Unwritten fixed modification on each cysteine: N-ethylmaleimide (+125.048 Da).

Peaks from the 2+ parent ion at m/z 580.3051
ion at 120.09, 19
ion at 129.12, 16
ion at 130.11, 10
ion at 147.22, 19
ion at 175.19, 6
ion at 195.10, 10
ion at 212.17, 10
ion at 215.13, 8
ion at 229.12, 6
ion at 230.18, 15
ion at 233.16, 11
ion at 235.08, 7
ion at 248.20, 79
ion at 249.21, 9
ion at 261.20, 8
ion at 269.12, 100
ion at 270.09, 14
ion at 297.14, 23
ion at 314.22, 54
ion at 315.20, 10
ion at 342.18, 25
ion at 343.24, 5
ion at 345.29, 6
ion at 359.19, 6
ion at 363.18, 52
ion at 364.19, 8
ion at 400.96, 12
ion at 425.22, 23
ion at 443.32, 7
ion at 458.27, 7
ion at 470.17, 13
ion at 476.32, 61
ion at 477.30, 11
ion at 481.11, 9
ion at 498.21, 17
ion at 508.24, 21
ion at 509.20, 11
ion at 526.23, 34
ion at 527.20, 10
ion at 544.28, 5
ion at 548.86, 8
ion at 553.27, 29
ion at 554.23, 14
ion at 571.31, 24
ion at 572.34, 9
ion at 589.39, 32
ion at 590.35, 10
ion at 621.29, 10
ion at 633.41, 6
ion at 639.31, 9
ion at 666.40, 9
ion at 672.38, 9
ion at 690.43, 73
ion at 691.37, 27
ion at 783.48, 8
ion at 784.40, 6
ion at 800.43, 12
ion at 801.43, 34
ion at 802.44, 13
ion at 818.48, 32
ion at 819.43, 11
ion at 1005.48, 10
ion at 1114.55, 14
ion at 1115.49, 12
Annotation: 147.22 [y1], 248.20 [y2], 363.18 [y3], 476.32 [y4], 589.39 [y5], 690.43 [y6], 818.48 [y7], 342.18 [b2], 470.17 [b3], 129.12 [y1-18], 230.18 [y2-18], 345.29 [y3-18], 458.27 [y4-18], 672.38 [y6-18], 800.43 [y7-18], 801.43 [y7-17], 553.27 [b4-18], 666.40 [b5-18], 314.22 [a2], 364.19 [y3 iso1], 477.30 [y4 iso1], 590.35 [y5 iso1], 691.37 [y6 iso1], 802.44 [y7-17 iso1], 819.43 [y7 iso1]
Peptide: CLQTLLDTK (confidence 0.99)
Modifications: only the fixed ones
Molecular formula: C50H86N12O17S
Theoretical neutral mass: 1158.5955 Da
Neutral mass: 1158.596 Da
Residues whose order the peaks leave open: C1-L2

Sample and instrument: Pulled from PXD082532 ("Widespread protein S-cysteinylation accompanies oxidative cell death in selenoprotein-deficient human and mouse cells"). Species listed for the study: Homo sapiens and Mus musculus. Sample conditions: extract: in-gel tryptic digest. For digestion, trypsin was used. Data were collected with HCD fragmentation on Orbitrap Fusion Lumos. Expect fragment mass errors of up to 0.5 m/z.